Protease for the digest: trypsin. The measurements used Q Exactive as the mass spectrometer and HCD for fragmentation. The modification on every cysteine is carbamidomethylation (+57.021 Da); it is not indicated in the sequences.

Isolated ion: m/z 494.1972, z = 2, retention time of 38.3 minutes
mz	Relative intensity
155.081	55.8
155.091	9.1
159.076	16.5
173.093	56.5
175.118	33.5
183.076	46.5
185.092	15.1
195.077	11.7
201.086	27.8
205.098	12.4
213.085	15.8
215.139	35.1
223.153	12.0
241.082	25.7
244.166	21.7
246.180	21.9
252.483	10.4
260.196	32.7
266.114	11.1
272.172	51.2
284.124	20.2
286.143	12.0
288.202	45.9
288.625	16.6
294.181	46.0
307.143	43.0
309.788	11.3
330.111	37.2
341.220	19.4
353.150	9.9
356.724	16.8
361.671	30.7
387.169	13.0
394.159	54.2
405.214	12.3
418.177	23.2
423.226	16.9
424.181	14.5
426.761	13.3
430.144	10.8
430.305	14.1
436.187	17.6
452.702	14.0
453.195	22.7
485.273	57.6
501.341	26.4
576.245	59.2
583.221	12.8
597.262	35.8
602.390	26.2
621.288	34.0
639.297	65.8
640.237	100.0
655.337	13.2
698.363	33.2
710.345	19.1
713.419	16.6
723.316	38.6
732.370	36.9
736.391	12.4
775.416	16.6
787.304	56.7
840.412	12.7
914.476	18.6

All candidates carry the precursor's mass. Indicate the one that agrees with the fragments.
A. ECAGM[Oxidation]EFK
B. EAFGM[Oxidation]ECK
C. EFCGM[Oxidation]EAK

Answer: B
Count of matched b and y ions: 2 for A, 7 for B and 0 for C.

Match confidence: 0.99
Peak annotations:
640.237 → y5
576.245 → y5-64
787.304 → y6
173.093 → a2
394.159 → y6(2+)
183.076 → b2-18
307.143 → y2
723.316 → y6-64
201.086 → b2
418.177 → y3-18
436.187 → y3
387.169 → b4-18
583.221 → y4